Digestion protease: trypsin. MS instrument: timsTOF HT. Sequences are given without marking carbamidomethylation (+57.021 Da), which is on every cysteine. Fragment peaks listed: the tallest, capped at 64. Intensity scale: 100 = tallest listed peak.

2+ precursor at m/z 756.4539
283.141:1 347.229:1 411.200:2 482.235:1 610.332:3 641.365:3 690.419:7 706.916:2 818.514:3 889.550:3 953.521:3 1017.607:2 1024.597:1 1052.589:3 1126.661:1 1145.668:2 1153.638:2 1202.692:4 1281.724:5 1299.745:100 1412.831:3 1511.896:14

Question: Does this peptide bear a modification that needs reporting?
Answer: No, nothing to report.

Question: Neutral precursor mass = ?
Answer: Result 1510.893 Da; calc: (m/z − 1.00728) × 2.

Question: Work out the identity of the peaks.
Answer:
* 347.229 = y_3
* 690.419 = y_6
* 818.514 = y_7
* 889.550 = y_8
* 1017.607 = y_9
* 1145.668 = y_10
* 1202.692 = y_11
* 1299.745 = y_12
* 1412.831 = y_13
* 706.916 = y_13^2+
* 1281.724 = y_12-H2O
* 641.365 = y_12-H2O^2+
* 1511.896 = precursor
* 283.141 = int(PGQ)
* 411.200 = int(PGQQ)
* 482.235 = int(PGQQA)
* 610.332 = int(PGQQAK)

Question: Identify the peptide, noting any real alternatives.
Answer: VIPGQQAKPFVVTK
P(correct): 99%
Other possibilities: nothing close

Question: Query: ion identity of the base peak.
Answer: The identity of the m/z 1299.745 peak is y_12: the last 12 residues (PGQQAKPFVVTK), charge 1+.

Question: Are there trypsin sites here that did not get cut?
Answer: Zero.

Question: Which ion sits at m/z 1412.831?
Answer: The peak at m/z 1412.831 is assigned to y_13, which represents the last 13 residues (IPGQQAKPFVVTK), charge 1+.

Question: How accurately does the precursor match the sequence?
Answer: That is an error of +4.0 ppm, since the calculated m/z is 756.4509.